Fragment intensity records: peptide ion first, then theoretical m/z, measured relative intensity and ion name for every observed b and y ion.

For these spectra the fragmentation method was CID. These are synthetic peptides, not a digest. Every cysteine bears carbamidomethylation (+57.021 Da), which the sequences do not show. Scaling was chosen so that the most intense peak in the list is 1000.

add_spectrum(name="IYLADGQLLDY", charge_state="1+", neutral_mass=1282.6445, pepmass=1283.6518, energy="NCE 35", peaks={390.239: (20, "b3"), 461.276: (20, "b4"), 523.276: (10, "y4"), 576.303: (60, "b5"), 633.324: (30, "b6"), 651.335: (20, "y5"), 708.356: (60, "y6"), 761.383: (260, "b7"), 823.383: (70, "y7"), 874.467: (670, "b8"), 894.420: (120, "y8"), 987.551: (840, "b9"), 1007.504: (170, "y9"), 1102.578: (1000, "b10")})

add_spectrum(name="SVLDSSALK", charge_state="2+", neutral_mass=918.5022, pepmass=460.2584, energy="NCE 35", peaks={187.108: (270, "b2"), 300.192: (50, "b3"), 367.208: (80, "y7++"), 415.219: (20, "b4"), 418.266: (10, "y4"), 505.298: (40, "y5"), 620.325: (180, "y6"), 733.409: (1000, "y7"), 773.404: (20, "b8")})

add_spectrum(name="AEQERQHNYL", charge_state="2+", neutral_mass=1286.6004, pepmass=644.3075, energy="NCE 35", peaks={295.165: (30, "y2"), 329.146: (10, "b3"), 409.208: (50, "y3"), 440.207: (70, "b7++"), 458.188: (20, "b4"), 497.228: (810, "b8++"), 544.268: (90, "y8++"), 546.267: (50, "y4"), 578.760: (1000, "b9++"), 608.789: (30, "y9++"), 614.289: (110, "b5"), 674.326: (20, "y5"), 742.348: (90, "b6"), 830.427: (80, "y6"), 879.407: (240, "b7"), 959.469: (30, "y7"), 993.450: (20, "b8"), 1087.528: (10, "y8")})

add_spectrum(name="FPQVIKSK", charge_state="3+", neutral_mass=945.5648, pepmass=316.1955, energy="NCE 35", peaks={147.113: (20, "y1"), 234.145: (20, "y2"), 238.166: (70, "y4++"), 245.128: (40, "b2"), 287.700: (30, "y5++"), 351.729: (50, "y6++"), 362.240: (40, "y3"), 400.737: (1000, "b7++"), 472.255: (30, "b4"), 475.324: (30, "y4"), 574.392: (30, "y5")})

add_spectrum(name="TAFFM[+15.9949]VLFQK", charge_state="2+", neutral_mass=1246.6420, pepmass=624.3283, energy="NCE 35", peaks={275.171: (140, "y2"), 320.160: (110, "b3"), 422.240: (820, "y3"), 464.752: (30, "y7++"), 467.229: (40, "b4"), 535.324: (250, "y4"), 538.286: (1000, "y8++"), 573.804: (50, "y9++"), 614.264: (100, "b5"), 634.392: (170, "y5"), 713.333: (160, "b6"), 781.428: (240, "y6"), 826.417: (450, "b7"), 928.496: (410, "y7"), 973.485: (120, "b8"), 1075.564: (370, "y8"), 1101.544: (160, "b9")})

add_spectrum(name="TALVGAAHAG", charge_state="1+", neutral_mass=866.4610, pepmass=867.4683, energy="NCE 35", peaks={284.135: (70, "y3"), 355.172: (50, "y4"), 426.210: (20, "y5"), 483.231: (130, "y6"), 513.303: (30, "b6"), 582.299: (100, "y7"), 584.340: (70, "b7"), 695.383: (100, "y8"), 721.399: (550, "b8"), 766.421: (20, "y9"), 792.436: (1000, "b9")})

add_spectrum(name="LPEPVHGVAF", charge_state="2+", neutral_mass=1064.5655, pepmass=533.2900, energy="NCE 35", peaks={166.086: (100, "y1"), 211.144: (60, "b2"), 237.123: (190, "y2"), 337.187: (10, "b6++"), 340.187: (110, "b3"), 365.698: (90, "b7++"), 393.213: (40, "y4"), 415.232: (260, "b8++"), 428.222: (30, "y8++"), 437.239: (150, "b4"), 450.751: (720, "b9++"), 476.748: (1000, "y9++"), 673.367: (120, "b6"), 726.393: (270, "y7"), 730.388: (30, "b7"), 829.457: (300, "b8"), 855.436: (120, "y8"), 900.494: (140, "b9"), 952.489: (50, "y9")})

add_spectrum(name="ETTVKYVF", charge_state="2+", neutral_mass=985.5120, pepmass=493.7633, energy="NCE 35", peaks={166.086: (1000, "y1"), 231.098: (42, "b2"), 265.155: (104, "y2"), 280.158: (62, "b5++"), 378.718: (42, "y6++"), 411.224: (104, "b7++"), 428.218: (42, "y3"), 429.242: (21, "y7++"), 431.214: (21, "b4"), 556.313: (292, "y4"), 655.381: (62, "y5"), 722.372: (42, "b6"), 756.429: (167, "y6"), 821.440: (521, "b7")})

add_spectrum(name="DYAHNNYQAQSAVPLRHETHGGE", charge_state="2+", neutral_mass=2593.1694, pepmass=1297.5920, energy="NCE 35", peaks={399.162: (20, "y4"), 487.194: (30, "b4"), 500.210: (40, "y5"), 601.237: (40, "b5"), 629.253: (20, "y6"), 715.279: (30, "b6"), 766.311: (50, "y7"), 878.343: (60, "b7"), 922.413: (70, "y8"), 983.469: (20, "b17++"), 997.477: (20, "y18++"), 1006.401: (80, "b8"), 1035.497: (20, "y9"), 1047.991: (30, "b18++"), 1054.499: (130, "y19++"), 1077.438: (80, "b9"), 1098.515: (40, "b19++"), 1123.028: (260, "y20++"), 1132.549: (1000, "y10"), 1158.547: (170, "y21++"), 1167.044: (230, "b20++"), 1195.555: (90, "b21++"), 1205.497: (100, "b10"), 1224.065: (60, "b22++"), 1231.618: (350, "y11"), 1240.078: (810, "y22++"), 1302.655: (30, "y12"), 1363.566: (70, "b12"), 1389.687: (150, "y13"), 1462.635: (340, "b13"), 1517.745: (50, "y14"), 1588.783: (120, "y15"), 1672.771: (20, "b15"), 1716.841: (60, "y16"), 1828.873: (30, "b16"), 1879.905: (40, "y17"), 1965.931: (30, "b17"), 1993.948: (40, "y18")})

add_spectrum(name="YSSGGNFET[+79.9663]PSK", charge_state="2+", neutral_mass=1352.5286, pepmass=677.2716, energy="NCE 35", peaks={234.145: (60, "y2"), 251.103: (270, "b2"), 331.198: (350, "y3"), 338.135: (30, "b3"), 394.665: (30, "y6++"), 395.156: (70, "b4"), 451.686: (90, "y7++"), 452.178: (90, "b5"), 480.197: (40, "y8++"), 508.708: (40, "y9++"), 512.212: (420, "y4"), 552.224: (830, "y10++"), 566.221: (120, "b6"), 595.740: (320, "y11++"), 641.254: (520, "y5"), 713.289: (50, "b7"), 788.323: (430, "y6"), 842.332: (140, "b8"), 902.366: (290, "y7"), 959.387: (240, "y8"), 1016.408: (400, "y9"), 1023.346: (40, "b9"), 1103.441: (1000, "y10"), 1120.398: (50, "b10"), 1190.473: (180, "y11"), 1207.430: (40, "b11")})

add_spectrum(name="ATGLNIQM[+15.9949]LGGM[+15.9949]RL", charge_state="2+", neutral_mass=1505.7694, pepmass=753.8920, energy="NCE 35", peaks={230.114: (20, "b3"), 288.203: (70, "y2"), 343.198: (70, "b4"), 405.204: (20, "y7++"), 435.238: (40, "y3"), 457.241: (80, "b5"), 469.233: (20, "y8++"), 492.260: (330, "y4"), 525.775: (90, "y9++"), 549.281: (850, "y5"), 570.325: (250, "b6"), 582.797: (120, "y10++"), 639.339: (220, "y11++"), 662.365: (380, "y6"), 667.850: (410, "y12++"), 688.345: (870, "b13++"), 698.383: (150, "b7"), 718.373: (140, "y13++"), 809.401: (490, "y7"), 845.419: (100, "b8"), 937.459: (1000, "y8"), 958.503: (230, "b9"), 1015.524: (140, "b10"), 1050.543: (340, "y9"), 1072.546: (20, "b11"), 1164.586: (430, "y10"), 1219.581: (70, "b12"), 1277.670: (70, "y11"), 1334.692: (30, "y12")})